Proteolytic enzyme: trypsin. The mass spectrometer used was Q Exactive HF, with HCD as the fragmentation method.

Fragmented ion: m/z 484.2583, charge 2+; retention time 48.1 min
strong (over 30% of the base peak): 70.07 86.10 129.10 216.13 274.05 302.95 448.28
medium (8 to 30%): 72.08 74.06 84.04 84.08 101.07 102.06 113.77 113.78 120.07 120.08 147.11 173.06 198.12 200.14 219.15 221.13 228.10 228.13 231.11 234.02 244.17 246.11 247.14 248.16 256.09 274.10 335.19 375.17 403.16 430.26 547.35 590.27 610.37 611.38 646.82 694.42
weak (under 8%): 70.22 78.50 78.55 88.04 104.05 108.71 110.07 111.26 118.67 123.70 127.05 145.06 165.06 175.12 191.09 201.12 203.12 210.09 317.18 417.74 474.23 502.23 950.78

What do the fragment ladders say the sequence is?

Neutral precursor mass: 966.502 Da, from m/z 484.2583 at charge 2+.

y ladder, starting at 19.018 for water plus a proton, read from the C-terminus:
y1 120.07: +101.05 = T
y2 248.16: +128.09 = K
y3 335.19: +87.03 = S
y4 448.28: +113.09 = L/I
y5 547.35: +99.07 = V
y6 694.42: +147.07 = F
Step from the final y ion to the whole peptide (MH+): 273.09 = residues not identified by this step

The b series is read from the N-terminus and starts from a proton (1.007):
b2 173.06: +172.05 = possibly D + G (order not shown)
b3 274.10: +101.04 = T

Partial sequence: [172.05 Da]TFVLSKT. Leu and Ile weigh the same, so both are written L.

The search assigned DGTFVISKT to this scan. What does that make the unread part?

The gap of 172.05 is DG, calculated 172.048.
The peptide's calculated mass is 966.502 Da.

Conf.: 99%
Peaks accounted for: {"Imm-L/I": 86.10, "y4": 448.28, "Imm-F": 120.08, "Imm-T": 74.06, "y3": 335.19, "b3": 274.10, "y5": 547.35, "b3-H2O": 256.09, "b4-H2O": 403.16, "Imm-K-NH3": 84.08, "y1-H2O": 102.06, "Imm-V": 72.08, "y2": 248.16, "y6": 694.42, "y1": 120.07, "b2": 173.06, "y4-H2O": 430.26, "a3": 246.11, "y8-H2O^2": 417.74, "a1": 88.04, "b5-H2O": 502.23, "a2": 145.06, "y3-H2O": 317.18}